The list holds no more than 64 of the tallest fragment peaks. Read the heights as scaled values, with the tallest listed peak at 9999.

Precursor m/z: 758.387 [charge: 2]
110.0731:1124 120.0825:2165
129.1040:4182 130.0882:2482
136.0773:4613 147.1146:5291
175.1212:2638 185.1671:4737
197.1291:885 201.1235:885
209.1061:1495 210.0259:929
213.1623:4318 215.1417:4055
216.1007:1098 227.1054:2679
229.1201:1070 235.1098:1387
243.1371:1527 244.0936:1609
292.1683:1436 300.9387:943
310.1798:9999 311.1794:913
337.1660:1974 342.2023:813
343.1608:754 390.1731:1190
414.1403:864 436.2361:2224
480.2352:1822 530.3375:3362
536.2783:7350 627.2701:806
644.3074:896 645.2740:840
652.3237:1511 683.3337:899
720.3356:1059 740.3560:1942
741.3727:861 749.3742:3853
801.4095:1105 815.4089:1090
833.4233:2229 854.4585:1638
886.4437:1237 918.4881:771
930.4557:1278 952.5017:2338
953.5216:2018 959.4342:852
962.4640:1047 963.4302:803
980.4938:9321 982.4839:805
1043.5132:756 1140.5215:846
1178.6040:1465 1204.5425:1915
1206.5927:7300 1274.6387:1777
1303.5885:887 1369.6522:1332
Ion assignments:
* 147.1146 = y1
* 310.1798 = y2
* 536.2783 = y4
* 982.4839 = y8
* 720.3356 = b6
* 833.4233 = b7
* 980.4938 = b8
* 1206.5927 = b10
* 1369.6522 = b11
* 129.1040 = y1-H2O
* 130.0882 = y1-NH3
* 292.1683 = y2-H2O
* 815.4089 = b7-H2O
* 952.5017 = a8
* 749.3742 = precursor-H2O²⁺
* 215.1417 = internal-EL-CO
* 227.1054 = internal-PE
* 243.1371 = internal-EL
* 390.1731 = internal-PEY
* 120.0825 = immonium F
* 136.0773 = immonium Y
ID: ETFRGELFPEYK (99%)
Modified residues: none
Formula: C71H102N16O21
Monoisotopic mass: 1514.7405 Da
Matched intensity: 55%
Bond coverage: 6 of 11

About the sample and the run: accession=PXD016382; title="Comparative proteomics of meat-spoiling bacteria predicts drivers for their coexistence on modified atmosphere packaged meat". Recorded for this sample: material: bacterial cells; medium: meat simulation medium; time: exponential growth phase. The sample was digested using trypsin. Peptides were fragmented with HCD and the spectra were recorded on Q Exactive HF-X.